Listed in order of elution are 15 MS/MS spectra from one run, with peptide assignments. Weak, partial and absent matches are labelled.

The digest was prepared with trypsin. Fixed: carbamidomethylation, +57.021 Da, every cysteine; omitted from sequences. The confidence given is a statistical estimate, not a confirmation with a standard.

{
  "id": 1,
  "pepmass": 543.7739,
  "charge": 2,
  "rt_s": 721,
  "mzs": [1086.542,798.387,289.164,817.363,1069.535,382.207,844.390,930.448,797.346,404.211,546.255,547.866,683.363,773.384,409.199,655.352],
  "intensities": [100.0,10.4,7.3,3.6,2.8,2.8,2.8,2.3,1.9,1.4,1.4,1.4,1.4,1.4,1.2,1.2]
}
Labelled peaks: 289.164 y3 +GGR; 817.363 y7; 683.363 b5; 798.387 b6 +D; 382.207 b3-NH3; 1086.542 p
Peptide: LREFHDGGR
ID confidence: fairly high
PTMs: none
Share of listed intensity explained: 88%
Bond coverage: 3 of 8

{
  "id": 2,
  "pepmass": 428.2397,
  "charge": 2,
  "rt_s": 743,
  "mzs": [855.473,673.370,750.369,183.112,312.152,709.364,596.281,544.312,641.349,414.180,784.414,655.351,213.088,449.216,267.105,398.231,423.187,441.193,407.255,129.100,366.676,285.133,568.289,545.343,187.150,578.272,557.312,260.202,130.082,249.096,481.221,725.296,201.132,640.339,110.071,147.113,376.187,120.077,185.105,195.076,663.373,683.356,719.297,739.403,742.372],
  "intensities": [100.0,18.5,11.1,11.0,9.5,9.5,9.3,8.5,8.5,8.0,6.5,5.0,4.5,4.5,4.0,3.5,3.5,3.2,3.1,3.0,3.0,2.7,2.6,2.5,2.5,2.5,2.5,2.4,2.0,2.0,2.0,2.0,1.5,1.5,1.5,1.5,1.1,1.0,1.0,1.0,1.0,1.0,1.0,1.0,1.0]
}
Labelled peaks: 147.113 y1 +K; 260.202 y2 +L; 407.255 y3 +F; 544.312 y4 +H; 312.152 b3 +DVP; 449.216 b4 +H; 596.281 b5 +F; 709.364 b6 +L; 129.100 y1-H2O; 130.082 y1-NH3; 578.272 b5-H2O; 568.289 a5; 855.473 p; 110.071 Imm-H
Peptide: DVPHFLK
ID confidence: high
PTMs: none
Share of listed intensity explained: 57%
Bond coverage: 4 of 6

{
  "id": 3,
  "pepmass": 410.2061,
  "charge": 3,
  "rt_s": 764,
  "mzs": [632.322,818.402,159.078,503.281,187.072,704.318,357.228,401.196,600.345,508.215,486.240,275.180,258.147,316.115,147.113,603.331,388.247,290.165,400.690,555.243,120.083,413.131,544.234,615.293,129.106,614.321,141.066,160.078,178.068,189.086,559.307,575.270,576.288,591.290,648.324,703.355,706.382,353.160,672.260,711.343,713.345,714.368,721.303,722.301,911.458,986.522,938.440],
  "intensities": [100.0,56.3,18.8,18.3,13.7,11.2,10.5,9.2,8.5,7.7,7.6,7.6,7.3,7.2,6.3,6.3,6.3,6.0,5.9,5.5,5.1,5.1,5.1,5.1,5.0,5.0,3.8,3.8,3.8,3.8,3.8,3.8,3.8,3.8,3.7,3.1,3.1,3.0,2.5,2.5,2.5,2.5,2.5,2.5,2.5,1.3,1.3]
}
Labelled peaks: 704.318 y6; 120.083 Imm-F
Peptide: AADVAPLCPFPA
ID confidence: low

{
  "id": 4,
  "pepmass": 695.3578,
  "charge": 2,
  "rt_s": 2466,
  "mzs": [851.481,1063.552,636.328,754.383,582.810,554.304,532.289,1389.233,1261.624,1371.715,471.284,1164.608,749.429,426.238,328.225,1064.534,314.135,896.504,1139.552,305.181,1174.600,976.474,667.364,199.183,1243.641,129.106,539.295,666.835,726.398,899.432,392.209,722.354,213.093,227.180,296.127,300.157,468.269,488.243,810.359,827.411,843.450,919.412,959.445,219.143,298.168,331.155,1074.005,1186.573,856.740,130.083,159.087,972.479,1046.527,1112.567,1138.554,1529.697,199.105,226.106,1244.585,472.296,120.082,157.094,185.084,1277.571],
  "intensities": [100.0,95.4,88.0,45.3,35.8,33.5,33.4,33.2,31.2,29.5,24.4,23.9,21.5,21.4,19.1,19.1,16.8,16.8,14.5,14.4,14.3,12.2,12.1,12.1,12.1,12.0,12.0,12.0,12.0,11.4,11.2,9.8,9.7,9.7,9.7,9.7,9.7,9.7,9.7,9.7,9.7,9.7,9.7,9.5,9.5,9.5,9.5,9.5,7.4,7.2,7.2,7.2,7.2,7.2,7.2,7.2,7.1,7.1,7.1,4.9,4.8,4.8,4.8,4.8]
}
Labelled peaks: 305.181 y3 +TGK; 392.209 y4 +S; 539.295 y5 +F; 636.328 y6 +P; 749.429 y7 +I; 896.504 y8 +F; 1174.600 y10 +DY; 1261.624 y11 +S; 331.155 b3 +KSD; 754.383 b6 +YFI; 426.238 b7^2 +P; 1186.573 b10 +FST; 1243.641 b11 +G; 129.106 y1-H2O; 130.083 y1-NH3; 1244.585 y11-NH3; 199.105 b2-NH3; 314.135 b3-NH3; 726.398 a6; 120.082 Imm-F
Peptide: KSDYFIPFSTGK
ID confidence: high
PTMs: none
Share of listed intensity explained: 33%
Bond coverage: 11 of 11

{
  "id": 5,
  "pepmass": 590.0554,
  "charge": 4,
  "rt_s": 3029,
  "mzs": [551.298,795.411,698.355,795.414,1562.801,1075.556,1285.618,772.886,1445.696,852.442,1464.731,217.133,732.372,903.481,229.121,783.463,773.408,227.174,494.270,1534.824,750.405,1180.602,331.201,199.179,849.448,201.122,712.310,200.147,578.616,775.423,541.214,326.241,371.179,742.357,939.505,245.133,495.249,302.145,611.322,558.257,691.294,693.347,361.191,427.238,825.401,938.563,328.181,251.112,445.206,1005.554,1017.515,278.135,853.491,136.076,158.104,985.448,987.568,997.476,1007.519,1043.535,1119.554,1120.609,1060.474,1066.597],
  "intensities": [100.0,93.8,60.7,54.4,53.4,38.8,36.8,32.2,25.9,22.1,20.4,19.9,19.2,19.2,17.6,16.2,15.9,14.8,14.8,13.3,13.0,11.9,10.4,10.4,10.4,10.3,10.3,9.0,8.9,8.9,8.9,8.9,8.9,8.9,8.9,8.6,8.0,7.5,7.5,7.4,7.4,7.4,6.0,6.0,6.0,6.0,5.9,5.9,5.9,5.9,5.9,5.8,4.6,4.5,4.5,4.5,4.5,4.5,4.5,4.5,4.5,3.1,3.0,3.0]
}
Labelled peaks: 331.201 y3 +GVR; 494.270 y4 +Y; 551.298 y5 +G; 698.355 y6 +F; 795.414 y7 +P; 558.257 b5; 712.310 b7 +PG; 825.401 b8 +I; 1075.556 b10 +LH; 732.372 b14^2; 1562.801 b15 +V; 541.214 b5-NH3; 1445.696 b14-H2O; 772.886 b15-H2O^2; 773.408 b15-NH3^2; 199.179 int(IL-CO); 227.174 int(IL); 302.145 int(PFG); 136.076 Imm-Y
Peptide: KEADNPGILHPFGSVPFGYGVR
ID confidence: fairly high
PTMs: none
Share of listed intensity explained: 50%
Bond coverage: 10 of 21

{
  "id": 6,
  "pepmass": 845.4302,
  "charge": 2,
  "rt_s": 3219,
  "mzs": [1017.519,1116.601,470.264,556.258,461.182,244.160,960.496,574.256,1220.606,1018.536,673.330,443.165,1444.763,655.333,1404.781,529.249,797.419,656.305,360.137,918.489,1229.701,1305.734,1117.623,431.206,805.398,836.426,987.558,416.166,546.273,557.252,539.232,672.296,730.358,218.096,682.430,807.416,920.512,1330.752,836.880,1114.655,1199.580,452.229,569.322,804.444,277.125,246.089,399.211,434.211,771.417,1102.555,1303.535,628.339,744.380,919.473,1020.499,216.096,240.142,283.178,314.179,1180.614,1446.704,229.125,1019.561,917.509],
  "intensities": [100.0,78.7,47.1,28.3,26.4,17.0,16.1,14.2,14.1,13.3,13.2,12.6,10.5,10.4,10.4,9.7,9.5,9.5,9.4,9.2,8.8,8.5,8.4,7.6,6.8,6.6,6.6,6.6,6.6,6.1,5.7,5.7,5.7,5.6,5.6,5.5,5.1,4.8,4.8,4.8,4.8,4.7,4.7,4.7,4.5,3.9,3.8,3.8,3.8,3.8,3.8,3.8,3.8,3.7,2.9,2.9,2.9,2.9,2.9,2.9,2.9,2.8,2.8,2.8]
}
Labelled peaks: 960.496 y9; 1017.519 y10 +G; 673.330 b6; 730.358 b7 +G; 314.179 y4-H2O; 655.333 b6-H2O; 656.305 b6-NH3; 836.426 p-H2O^2; 1018.536 y10+i
Peptide: GTRQETGRETLEGGAK
ID confidence: low

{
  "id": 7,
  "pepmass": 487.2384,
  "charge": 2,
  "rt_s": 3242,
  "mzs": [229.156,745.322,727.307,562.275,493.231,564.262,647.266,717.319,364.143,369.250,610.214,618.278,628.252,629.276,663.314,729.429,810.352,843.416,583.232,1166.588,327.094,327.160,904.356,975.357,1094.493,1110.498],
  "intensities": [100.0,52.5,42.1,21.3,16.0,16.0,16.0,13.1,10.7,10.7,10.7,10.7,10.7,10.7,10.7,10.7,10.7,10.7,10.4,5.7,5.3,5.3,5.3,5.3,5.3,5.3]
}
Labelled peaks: 229.156 y2 +PI; 745.322 b6; 628.252 b5-H2O; 727.307 b6-H2O; 717.319 a6
Peptide: YTM(ox)SFVPI
ID confidence: low

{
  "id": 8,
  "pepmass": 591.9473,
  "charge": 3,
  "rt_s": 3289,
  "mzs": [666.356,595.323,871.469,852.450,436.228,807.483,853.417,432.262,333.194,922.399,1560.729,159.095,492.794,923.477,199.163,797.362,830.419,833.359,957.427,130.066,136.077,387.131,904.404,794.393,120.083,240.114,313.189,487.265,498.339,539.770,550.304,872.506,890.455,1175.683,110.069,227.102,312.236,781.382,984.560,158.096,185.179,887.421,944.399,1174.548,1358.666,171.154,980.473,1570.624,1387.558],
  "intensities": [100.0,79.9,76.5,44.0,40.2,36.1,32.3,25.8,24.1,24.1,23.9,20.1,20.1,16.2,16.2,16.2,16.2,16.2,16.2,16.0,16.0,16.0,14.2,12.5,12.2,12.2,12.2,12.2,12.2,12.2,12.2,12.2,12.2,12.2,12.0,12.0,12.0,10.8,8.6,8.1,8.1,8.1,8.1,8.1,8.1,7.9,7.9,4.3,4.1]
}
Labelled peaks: 333.194 y3 +SAR; 432.262 y4 +V; 595.323 y5 +Y; 666.356 y6 +A; 852.450 y7 +W; 923.477 y8 +A; 387.131 b3 +CPE; 922.399 b8; 158.096 y1-NH3; 833.359 b7-H2O; 904.404 b8-H2O; 887.421 p^2; 136.077 Imm-Y
Peptide: CPEVYTTAWAYVSAR
ID confidence: high
PTMs: only the fixed ones
Share of listed intensity explained: 41%
Bond coverage: 7 of 14

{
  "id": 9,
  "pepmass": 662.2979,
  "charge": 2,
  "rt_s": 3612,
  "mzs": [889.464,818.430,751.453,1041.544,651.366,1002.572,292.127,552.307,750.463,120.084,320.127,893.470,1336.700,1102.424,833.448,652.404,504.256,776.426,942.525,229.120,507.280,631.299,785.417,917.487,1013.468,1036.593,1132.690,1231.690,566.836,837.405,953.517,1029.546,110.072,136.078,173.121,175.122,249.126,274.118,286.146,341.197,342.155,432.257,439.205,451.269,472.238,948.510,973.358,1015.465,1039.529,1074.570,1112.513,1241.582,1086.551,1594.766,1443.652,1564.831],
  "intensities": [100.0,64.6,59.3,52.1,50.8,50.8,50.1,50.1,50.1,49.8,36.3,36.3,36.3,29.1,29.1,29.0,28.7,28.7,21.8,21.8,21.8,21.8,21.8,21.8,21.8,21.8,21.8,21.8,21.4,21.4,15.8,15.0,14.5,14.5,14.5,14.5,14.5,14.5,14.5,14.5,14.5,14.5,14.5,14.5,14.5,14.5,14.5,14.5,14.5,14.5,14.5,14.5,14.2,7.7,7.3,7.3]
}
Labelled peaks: nothing assigned
Peptide: unassigned

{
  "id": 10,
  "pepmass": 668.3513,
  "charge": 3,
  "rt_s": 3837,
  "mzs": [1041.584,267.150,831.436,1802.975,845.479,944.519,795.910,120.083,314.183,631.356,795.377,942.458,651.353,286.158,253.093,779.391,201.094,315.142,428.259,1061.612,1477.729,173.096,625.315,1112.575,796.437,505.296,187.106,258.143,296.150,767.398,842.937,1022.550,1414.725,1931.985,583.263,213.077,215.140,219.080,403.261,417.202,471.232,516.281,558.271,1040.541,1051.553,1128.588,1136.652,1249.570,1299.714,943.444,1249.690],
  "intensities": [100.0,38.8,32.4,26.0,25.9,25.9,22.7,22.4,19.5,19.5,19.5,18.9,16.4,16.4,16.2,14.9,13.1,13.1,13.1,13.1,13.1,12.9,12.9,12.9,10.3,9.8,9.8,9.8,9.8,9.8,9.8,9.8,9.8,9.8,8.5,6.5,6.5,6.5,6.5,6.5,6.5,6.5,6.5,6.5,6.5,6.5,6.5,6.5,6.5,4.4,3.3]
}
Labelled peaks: 651.353 y5; 779.391 y6 +Q; 942.458 y7 +Y; 1112.575 y9 +GL; 625.315 y10^2 +H; 1477.729 y12 +LD; 795.910 y13^2 +L; 845.479 y14^2 +V; 1802.975 y15 +L; 1931.985 y16 +E; 201.094 b2 +AE; 314.183 b3 +L; 1061.612 b10; 258.143 y2-H2O; 296.150 b3-H2O; 173.096 a2; 471.232 int(HGLY); 120.083 Imm-F
Peptide: AELVLLDHGLYQFLDEK
ID confidence: high
PTMs: none
Share of listed intensity explained: 38%
Bond coverage: 10 of 16

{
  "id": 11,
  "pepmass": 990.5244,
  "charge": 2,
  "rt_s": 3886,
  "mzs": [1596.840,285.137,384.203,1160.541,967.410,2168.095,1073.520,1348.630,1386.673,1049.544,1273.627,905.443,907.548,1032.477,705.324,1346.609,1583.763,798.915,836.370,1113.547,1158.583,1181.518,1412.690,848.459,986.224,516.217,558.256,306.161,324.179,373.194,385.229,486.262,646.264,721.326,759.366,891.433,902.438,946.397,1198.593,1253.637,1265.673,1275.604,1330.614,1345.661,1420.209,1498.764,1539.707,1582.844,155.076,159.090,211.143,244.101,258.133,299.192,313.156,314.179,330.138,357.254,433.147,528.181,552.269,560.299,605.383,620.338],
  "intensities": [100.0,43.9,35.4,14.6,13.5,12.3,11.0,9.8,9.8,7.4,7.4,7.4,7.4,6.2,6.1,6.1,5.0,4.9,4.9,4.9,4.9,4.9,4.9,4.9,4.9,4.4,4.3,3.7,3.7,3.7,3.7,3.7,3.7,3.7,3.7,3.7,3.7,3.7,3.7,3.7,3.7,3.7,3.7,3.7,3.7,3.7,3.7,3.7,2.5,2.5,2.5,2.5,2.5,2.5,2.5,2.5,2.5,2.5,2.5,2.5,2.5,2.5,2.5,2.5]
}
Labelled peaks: 1073.520 y8; 1160.541 y9 +S; 1273.627 y10 +L; 1386.673 y11 +L; 1596.840 y13 +PL; 798.915 y13^2; 848.459 y14^2 +V; 285.137 b2 +FH; 384.203 b3 +V; 907.548 b8; 211.143 int(PL); 159.090 Imm-W
Peptide: FHVPLLLSPWSYTTYR
ID confidence: fairly high
PTMs: none
Share of listed intensity explained: 52%
Bond coverage: 6 of 15

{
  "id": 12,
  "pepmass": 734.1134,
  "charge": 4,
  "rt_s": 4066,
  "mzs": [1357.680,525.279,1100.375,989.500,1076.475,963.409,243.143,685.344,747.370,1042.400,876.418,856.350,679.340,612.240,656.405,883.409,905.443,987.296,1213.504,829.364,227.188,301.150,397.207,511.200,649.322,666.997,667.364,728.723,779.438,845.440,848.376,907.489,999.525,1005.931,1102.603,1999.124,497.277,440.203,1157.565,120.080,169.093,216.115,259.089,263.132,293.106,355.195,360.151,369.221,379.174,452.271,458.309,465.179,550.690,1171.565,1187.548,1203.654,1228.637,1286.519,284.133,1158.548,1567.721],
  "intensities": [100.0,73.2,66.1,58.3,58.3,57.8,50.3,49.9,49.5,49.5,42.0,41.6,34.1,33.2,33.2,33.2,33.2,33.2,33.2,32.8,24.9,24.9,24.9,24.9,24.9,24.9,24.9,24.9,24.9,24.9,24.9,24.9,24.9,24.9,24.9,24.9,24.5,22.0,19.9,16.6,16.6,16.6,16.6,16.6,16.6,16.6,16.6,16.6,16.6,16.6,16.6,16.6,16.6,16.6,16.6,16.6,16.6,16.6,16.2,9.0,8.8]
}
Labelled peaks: 525.279 y5; 848.376 y7 +YC; 963.409 y8 +D; 1076.475 y9 +L; 397.207 y10^3 +L; 1357.680 y12 +PA; 679.340 y12^2; 1171.565 y10-H2O; 779.438 b7-H2O; 907.489 b8-H2O; 379.174 int(PGSH)
Peptide: ILSSPWLQICNTYPALLDYCPGSHK
ID confidence: fairly high
PTMs: only the fixed ones
Share of listed intensity explained: 26%
Bond coverage: 6 of 24

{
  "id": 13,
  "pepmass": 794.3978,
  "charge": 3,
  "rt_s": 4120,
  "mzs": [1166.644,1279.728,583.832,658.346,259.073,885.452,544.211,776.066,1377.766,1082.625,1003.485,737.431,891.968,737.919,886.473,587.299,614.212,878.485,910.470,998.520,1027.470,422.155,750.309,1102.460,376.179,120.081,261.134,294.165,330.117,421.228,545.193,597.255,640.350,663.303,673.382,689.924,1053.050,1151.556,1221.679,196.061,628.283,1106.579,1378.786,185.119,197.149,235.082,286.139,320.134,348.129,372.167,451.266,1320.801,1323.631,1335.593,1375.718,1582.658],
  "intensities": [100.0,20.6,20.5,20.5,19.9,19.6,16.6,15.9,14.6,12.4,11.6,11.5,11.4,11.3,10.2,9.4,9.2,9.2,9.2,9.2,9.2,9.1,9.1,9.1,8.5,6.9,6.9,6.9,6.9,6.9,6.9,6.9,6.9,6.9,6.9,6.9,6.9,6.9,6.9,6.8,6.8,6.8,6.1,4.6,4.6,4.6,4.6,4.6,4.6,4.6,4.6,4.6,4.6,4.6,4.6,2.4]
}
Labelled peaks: 587.299 y4; 294.165 y4^2; 658.346 y5 +A; 885.452 y7 +QV; 998.520 y8 +L; 1166.644 y10 +PA; 583.832 y10^2; 1279.728 y11 +I; 640.350 y11^2; 1378.786 y12 +V; 689.924 y12^2; 910.470 y15^2 +FM(ox)F; 1053.050 y18^2 +LGD; 1102.460 b9; 878.485 y15-CH4SO^2; 259.073 b2-H2O; 372.167 b3-H2O; 544.211 b5-H2O; 1151.556 b10-CH4SO; 286.139 int(LGD); 120.081 Imm-F
Peptide: EM(ox)LGDFM(ox)FVIPALQVAHFQR
ID confidence: fairly high
PTMs: oxidation on M2 and oxidation on M7
Share of listed intensity explained: 54%
Bond coverage: 9 of 19

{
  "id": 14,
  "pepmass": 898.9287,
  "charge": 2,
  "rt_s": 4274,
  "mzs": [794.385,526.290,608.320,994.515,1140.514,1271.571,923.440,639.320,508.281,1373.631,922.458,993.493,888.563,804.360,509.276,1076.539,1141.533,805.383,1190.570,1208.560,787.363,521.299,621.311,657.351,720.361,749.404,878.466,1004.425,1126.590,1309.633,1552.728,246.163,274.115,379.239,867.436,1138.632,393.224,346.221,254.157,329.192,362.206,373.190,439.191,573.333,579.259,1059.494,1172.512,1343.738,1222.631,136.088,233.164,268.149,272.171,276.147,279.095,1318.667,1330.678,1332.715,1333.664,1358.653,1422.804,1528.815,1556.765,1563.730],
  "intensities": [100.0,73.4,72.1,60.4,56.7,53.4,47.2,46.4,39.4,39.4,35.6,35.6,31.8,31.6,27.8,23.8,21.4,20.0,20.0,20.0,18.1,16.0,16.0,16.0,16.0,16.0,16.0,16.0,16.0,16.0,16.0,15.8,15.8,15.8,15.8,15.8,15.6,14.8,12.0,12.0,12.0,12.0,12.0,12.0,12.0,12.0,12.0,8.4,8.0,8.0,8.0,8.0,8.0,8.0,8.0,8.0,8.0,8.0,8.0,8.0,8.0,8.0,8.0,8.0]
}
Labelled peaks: 246.163 y2 +AR; 393.224 y3 +F; 521.299 y4 +Q; 608.320 y5 +S; 794.385 y6 +W; 922.458 y7 +Q; 993.493 y8 +A; 1140.514 y9 +M(ox); 1271.571 y10 +M; 526.290 b5; 657.351 b6 +M; 804.360 b7 +M(ox); 1076.539 y9-CH4SO; 508.281 b5-H2O; 509.276 b5-NH3; 639.320 b6-H2O; 787.363 b7-NH3; 1172.512 b10-NH3; 274.115 int(WS); 1141.533 y9+i
Peptide: (pyro)-QLSLTMM(ox)AQWSQFAR
ID confidence: high
PTMs: cyclisation to pyroglutamate on the N-terminus and oxidation on M7
Share of listed intensity explained: 52%
Bond coverage: 9 of 14

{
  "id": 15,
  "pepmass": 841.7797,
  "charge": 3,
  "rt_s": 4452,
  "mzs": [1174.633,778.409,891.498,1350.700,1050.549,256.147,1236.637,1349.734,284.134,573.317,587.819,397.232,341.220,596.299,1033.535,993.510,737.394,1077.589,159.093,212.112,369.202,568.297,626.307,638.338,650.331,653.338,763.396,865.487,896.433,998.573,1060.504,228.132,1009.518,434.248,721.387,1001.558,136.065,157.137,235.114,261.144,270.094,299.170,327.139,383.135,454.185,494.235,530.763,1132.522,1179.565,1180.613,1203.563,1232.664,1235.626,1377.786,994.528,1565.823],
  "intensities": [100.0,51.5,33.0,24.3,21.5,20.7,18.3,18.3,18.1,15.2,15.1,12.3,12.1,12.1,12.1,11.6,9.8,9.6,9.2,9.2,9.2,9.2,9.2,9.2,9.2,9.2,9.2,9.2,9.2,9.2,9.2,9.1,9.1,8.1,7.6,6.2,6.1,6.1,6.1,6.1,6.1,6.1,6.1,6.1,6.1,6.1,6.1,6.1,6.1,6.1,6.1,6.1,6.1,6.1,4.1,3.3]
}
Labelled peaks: 650.331 y6; 721.387 y7 +A; 778.409 y8 +G; 891.498 y9 +I; 1077.589 y10 +W; 1174.633 y11 +P; 587.819 y11^2; 737.394 y13^2 +WI; 228.132 b2 +NL; 341.220 b3 +L; 865.487 b8; 993.510 b9 +Q; 1050.549 b10 +G; 1236.637 b11 +W; 1349.734 b12 +I; 530.763 y10-NH3^2; 1033.535 b10-NH3; 299.170 int(IQG); 159.093 Imm-W; 994.528 b9+i
Peptide: NLLGPPCIQGWIPWIGAGLEFGK
ID confidence: high
PTMs: only the fixed ones
Share of listed intensity explained: 54%
Bond coverage: 12 of 22